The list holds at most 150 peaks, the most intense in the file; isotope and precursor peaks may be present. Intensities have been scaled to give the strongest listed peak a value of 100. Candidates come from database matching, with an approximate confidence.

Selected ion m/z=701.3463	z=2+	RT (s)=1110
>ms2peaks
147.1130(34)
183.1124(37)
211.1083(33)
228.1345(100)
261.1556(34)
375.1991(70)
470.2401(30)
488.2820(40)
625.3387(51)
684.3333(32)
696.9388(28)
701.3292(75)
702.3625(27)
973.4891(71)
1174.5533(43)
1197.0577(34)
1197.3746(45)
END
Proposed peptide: LNNSSNFHINNK
P(correct): 99%
Lower-ranked matches: none
Theoretical neutral mass: 1400.6797 Da
Bond coverage: 7 of 11
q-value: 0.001
Precursor neutral mass: 1400.678 Da
Residues the ladder does not order: L1-N2, N3-S4, S5-F7
Annotated peaks: y1 147.1130, y2 261.1556, y3 375.1991, y4 488.2820, y5 625.3387, y8 973.4891, y10 1174.5533, b2 228.1345, b2-17 211.1083

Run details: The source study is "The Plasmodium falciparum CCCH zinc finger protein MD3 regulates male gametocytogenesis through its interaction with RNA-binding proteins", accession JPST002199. Sample details: organism: Plasmodium falciparum. Enzyme: trypsin. Acquired with HCD fragmentation.